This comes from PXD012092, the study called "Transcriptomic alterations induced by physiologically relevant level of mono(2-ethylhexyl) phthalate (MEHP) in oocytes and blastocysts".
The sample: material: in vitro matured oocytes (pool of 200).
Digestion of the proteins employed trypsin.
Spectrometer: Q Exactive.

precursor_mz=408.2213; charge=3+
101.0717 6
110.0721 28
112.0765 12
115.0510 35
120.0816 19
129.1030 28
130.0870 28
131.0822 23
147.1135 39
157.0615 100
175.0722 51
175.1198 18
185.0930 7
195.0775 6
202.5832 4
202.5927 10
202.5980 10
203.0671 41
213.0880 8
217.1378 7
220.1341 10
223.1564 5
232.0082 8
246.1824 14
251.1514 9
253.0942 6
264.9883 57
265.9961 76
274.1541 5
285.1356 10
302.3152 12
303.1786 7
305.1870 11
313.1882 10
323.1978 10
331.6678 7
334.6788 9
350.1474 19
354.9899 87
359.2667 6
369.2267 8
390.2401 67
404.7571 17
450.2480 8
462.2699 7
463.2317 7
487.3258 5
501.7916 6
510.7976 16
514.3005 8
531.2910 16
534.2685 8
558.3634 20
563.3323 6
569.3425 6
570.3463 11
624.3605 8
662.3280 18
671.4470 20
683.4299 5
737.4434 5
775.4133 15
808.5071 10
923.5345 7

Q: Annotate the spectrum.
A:
y1+ +K 147.1135
y2+ +V 246.1824
y3+ +L 359.2667
y4+ +Q 487.3258
y5+ +A 558.3634
y6+ +L 671.4470
y7+ +H 808.5071
y7++ 404.7571
y8+ +D 923.5345
y8++ 462.2699
y9++ +P 510.7976
b2+ +SD 203.0671
y1-H2O+ 129.1030
y1-NH3+ 130.0870
y9-H2O++ 501.7916
a2+ 175.0722
int(LAQ) 313.1882
int(PDH) 350.1474
int(HLAQ) 450.2480
int(PDHL) 463.2317
int(PDHLA) 534.2685
int(PDHLAQ) 662.3280
imm Q 101.0717
imm H 110.0721

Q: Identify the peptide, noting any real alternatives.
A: SDPDHLAQLVK
Est. probability: 0.99

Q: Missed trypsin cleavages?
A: None were missed.